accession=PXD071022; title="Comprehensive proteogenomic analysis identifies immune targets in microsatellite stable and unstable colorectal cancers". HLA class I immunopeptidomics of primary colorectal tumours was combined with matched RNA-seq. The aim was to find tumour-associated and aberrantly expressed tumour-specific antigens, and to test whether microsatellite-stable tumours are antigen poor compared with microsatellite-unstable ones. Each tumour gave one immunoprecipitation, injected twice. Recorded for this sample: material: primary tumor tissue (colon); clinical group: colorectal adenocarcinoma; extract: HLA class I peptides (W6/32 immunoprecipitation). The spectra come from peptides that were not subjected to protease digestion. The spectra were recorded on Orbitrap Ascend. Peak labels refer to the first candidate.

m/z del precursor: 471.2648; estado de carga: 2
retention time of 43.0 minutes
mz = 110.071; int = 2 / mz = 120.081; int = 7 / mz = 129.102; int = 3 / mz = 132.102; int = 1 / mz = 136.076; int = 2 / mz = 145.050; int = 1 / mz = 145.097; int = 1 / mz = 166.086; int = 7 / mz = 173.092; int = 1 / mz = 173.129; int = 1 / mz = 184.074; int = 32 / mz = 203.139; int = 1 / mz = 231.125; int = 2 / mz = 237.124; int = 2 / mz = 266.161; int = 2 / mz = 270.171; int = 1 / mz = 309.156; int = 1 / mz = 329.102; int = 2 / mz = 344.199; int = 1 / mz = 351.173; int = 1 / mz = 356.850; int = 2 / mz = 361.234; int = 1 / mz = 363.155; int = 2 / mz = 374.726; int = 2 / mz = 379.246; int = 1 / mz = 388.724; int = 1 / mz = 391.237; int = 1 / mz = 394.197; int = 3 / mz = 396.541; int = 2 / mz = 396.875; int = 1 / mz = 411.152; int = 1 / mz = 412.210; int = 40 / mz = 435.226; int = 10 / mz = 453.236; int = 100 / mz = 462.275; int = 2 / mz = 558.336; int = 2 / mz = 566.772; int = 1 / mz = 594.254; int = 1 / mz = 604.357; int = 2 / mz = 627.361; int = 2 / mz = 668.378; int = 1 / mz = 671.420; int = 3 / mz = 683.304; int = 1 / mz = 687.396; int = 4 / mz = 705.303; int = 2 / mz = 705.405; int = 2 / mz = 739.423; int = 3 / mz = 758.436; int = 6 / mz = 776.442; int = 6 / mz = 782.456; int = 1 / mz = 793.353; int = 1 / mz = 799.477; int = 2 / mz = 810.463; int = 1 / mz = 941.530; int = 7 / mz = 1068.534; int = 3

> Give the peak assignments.
imm. F = 120.081 | y1 = 166.086 | b8 = 776.442 | b8-H2O = 758.436 | b7-H2O = 687.396 | y2 = 237.124 | b7 = 705.405 | b6 = 604.357 | imm. H = 110.071 | b2 = 266.161 | b7-H2O++ = 344.199 | b8++ = 388.724 | b3-H2O = 361.234 | b3 = 379.246

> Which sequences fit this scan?
KHLGPATAF
Estimated confidence: secure, 99%
Other candidates: n/a

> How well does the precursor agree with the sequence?
Taking 471.2638 as the calculated m/z, the error equals +2.1 ppm.

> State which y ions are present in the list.
y1 and y2.

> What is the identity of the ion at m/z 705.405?
The identity of the m/z 705.405 peak is b7: the first 7 residues (KHLGPAT), charge 1+.